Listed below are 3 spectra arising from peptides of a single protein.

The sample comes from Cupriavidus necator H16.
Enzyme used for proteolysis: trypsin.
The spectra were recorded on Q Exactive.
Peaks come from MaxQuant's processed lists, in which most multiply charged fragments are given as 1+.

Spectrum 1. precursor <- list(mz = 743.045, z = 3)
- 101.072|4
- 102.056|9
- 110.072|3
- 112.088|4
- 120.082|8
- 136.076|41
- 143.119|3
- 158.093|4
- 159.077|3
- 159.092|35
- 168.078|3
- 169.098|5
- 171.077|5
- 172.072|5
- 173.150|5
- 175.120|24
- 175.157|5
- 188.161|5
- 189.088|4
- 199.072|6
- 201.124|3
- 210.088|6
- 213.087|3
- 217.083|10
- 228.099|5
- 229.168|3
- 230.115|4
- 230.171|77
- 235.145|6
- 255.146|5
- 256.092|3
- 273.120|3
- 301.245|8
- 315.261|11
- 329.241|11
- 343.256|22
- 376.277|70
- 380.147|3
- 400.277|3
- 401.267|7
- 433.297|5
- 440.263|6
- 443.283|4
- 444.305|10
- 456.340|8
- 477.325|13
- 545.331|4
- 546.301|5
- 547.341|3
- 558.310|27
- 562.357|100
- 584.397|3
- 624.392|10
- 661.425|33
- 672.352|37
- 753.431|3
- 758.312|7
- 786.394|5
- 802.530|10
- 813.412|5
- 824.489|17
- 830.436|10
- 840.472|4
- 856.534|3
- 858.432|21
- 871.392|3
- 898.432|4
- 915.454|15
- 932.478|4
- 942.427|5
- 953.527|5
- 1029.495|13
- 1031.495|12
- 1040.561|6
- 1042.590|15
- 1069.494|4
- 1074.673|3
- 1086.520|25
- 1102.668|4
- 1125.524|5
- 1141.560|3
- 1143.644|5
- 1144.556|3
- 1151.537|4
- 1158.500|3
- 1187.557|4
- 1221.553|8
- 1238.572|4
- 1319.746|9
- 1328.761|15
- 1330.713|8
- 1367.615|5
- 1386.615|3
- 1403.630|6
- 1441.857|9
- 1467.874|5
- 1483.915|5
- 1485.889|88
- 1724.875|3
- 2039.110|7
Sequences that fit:
1. (+229.16)-VNDNWGNGTSEYVWK(+229.16), 99%
Identified fragments:
- 376.277: y1
- 562.357: y2
- 661.425: y3
- 824.489: y4
- 953.527: y5
- 1040.561: y6
- 329.241: b1
- 443.283: b2
- 558.310: b3
- 672.352: b4
- 858.432: b5
- 915.454: b6
- 1029.495: b7
- 1086.520: b8
- 1187.557: b9
- 1403.630: b11
- 545.331: y2-17
- 898.432: b6-17
- 1069.494: b8-17
- 1386.615: b11-17
- 301.245: a1
- 830.436: a5
- 159.077: internal GT
- 171.077: internal TS-18
- 172.072: internal GN
- 189.088: internal TS
- 199.072: internal SE-18
- 217.083: internal SE
- 273.120: internal NGT
- 380.147: internal SEY
- 102.056: immonium E
- 136.076: immonium Y
- 159.092: immonium W
- 230.171: intact tag

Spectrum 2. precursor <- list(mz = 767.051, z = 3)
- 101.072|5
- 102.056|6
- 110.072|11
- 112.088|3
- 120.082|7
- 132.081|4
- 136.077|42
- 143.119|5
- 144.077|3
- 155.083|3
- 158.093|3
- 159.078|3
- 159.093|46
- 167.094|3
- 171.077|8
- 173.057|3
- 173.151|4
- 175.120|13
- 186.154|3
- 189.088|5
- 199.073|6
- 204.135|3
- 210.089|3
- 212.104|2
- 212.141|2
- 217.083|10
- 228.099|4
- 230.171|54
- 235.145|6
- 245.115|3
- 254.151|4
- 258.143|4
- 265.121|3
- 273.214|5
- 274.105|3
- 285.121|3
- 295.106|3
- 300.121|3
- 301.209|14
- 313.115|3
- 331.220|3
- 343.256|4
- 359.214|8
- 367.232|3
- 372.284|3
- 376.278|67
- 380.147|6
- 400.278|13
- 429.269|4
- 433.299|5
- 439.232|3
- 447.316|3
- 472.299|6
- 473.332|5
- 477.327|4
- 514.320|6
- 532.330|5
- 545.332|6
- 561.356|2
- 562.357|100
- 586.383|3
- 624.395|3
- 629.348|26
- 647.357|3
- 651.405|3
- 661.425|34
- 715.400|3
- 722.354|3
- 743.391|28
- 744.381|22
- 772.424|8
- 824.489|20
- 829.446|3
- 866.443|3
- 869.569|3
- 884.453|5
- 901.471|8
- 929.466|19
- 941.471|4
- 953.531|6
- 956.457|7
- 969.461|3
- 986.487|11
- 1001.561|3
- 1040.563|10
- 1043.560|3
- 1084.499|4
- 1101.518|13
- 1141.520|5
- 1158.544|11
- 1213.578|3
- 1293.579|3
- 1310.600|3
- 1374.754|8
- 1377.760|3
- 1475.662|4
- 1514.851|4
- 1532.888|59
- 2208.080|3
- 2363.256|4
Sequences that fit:
1. (+229.16)-AVNDNWGN(+0.98)GTSEYVWK(+229.16), 99%
Identified fragments:
- 376.278: y1
- 562.357: y2
- 661.425: y3
- 331.220: y3^2
- 824.489: y4
- 953.531: y5
- 1040.563: y6
- 301.209: b1
- 400.278: b2
- 514.320: b3
- 629.348: b4
- 743.391: b5
- 929.466: b6
- 986.487: b7
- 1101.518: b8
- 1158.544: b9
- 1475.662: b12
- 545.332: y2-17
- 969.461: b7-17
- 1084.499: b8-17
- 1141.520: b9-17
- 273.214: a1
- 372.284: a2
- 715.400: a5
- 901.471: a6
- 159.078: internal GT
- 171.077: internal TS-18
- 173.057: internal GN(+0.98)
- 189.088: internal TS
- 199.073: internal SE-18
- 217.083: internal SE
- 274.105: internal N(+0.98)GT
- 380.147: internal SEY
- 102.056: immonium E
- 136.077: immonium Y
- 159.093: immonium W
- 230.171: intact tag

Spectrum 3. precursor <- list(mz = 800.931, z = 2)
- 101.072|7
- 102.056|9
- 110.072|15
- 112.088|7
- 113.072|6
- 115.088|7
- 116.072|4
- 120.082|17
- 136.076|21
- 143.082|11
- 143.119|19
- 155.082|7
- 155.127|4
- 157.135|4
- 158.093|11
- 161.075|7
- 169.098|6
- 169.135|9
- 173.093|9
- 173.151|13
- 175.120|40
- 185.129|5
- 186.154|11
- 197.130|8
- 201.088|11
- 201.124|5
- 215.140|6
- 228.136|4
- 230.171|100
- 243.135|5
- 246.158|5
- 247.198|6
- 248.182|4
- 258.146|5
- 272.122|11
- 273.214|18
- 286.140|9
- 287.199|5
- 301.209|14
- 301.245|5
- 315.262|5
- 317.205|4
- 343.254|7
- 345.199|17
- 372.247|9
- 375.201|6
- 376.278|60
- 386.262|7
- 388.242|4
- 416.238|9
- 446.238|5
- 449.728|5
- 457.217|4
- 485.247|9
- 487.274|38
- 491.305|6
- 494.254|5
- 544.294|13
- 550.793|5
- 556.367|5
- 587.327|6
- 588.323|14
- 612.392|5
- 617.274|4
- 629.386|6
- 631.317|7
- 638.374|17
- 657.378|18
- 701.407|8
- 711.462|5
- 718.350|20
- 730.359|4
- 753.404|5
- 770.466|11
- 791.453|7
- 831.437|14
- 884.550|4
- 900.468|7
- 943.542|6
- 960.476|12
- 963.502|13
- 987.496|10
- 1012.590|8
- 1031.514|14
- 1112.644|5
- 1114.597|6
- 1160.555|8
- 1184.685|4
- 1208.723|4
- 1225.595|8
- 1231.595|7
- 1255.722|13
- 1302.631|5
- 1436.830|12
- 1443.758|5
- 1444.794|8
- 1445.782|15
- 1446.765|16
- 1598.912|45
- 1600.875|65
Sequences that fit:
1. (+229.16)-AADTLFDFDK(+229.16), 99%
Identified fragments:
- 376.278: y1
- 491.305: y2
- 638.374: y3
- 753.404: y4
- 900.468: y5
- 1114.597: y7
- 301.209: b1
- 372.247: b2
- 487.274: b3
- 588.323: b4
- 701.407: b5
- 963.502: b7
- 1225.595: b9
- 273.214: a1
- 1600.875: parent
- 120.082: immonium F
- 230.171: intact tag

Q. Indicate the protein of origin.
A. OmpA family protein (H16_A0788, Q0KDI6).

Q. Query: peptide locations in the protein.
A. AVNDNWGNGTSEYVWK (31-46), VNDNWGNGTSEYVWK (32-46), AADTLFDFDK (97-106).

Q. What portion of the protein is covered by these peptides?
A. 26 of the 217 residues, or 12%.